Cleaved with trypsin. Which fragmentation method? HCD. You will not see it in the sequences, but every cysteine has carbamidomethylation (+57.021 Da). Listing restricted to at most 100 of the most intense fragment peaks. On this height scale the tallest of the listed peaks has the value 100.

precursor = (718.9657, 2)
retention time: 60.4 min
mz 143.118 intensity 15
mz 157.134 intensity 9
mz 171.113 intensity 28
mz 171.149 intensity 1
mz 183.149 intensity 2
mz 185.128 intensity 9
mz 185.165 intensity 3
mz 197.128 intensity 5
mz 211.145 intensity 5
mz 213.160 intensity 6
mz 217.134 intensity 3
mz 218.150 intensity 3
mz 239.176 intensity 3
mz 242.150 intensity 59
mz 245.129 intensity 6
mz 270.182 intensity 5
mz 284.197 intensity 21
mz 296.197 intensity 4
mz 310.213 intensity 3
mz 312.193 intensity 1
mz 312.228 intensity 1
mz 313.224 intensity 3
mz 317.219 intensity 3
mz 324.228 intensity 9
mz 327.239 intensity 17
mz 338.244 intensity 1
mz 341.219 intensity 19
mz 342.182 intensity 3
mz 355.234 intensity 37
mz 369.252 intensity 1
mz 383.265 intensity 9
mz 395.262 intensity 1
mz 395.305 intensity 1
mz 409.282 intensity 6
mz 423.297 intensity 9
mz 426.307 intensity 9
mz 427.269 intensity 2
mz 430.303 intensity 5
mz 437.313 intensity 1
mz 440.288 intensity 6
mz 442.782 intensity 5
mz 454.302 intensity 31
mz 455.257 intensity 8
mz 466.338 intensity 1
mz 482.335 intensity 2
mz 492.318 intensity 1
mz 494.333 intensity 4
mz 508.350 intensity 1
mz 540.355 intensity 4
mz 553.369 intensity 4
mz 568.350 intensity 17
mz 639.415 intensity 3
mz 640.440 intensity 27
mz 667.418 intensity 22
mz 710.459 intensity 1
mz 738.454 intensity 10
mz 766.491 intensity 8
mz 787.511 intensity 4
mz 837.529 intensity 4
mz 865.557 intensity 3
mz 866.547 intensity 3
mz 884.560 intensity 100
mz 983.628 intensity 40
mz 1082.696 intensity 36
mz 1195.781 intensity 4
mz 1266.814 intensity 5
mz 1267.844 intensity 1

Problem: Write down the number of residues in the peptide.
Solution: Residues: 14.

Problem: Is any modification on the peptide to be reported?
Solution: None to report.

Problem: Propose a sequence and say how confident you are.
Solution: AVAIVVPFPLLVAK, confident

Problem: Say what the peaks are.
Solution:
884.560: y8
242.150: b3
983.628: y9
355.234: b4
1082.696: y10
454.302: b5
171.113: b2
640.440: y6
667.418: internal-PFPLLV
284.197: internal-VAI
568.350: internal-PFPLL
327.239: a4
143.118: a2
324.228: internal-PLL
423.297: internal-PLLV
185.128: internal-AI
383.265: internal-VAIV
157.134: internal-AI-CO
426.307: a5
409.282: internal-IVVP
213.160: internal-IV
245.129: internal-PF
1266.814: y12
211.145: internal-PL
442.782: y8++
197.128: internal-VP
430.303: y4
787.511: y7
494.333: internal-PLLVA
296.197: internal-VVP
553.369: b6
1195.781: y11
317.219: y3
185.165: internal-IV-CO
217.134: internal-PF-CO
218.150: y2
342.182: internal-PFP
183.149: internal-PL-CO
492.318: y9++
312.228: internal-IVV

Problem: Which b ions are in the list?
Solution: b2, b3, b4, b5 and b6.

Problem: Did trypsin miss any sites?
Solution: No site was missed.

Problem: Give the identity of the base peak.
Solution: That's y8 at m/z 884.560, in other words the last 8 residues (PFPLLVAK), charge 1+.

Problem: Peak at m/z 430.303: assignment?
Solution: The m/z 430.303 peak is y4, meaning the last 4 residues (LVAK), charge 1+.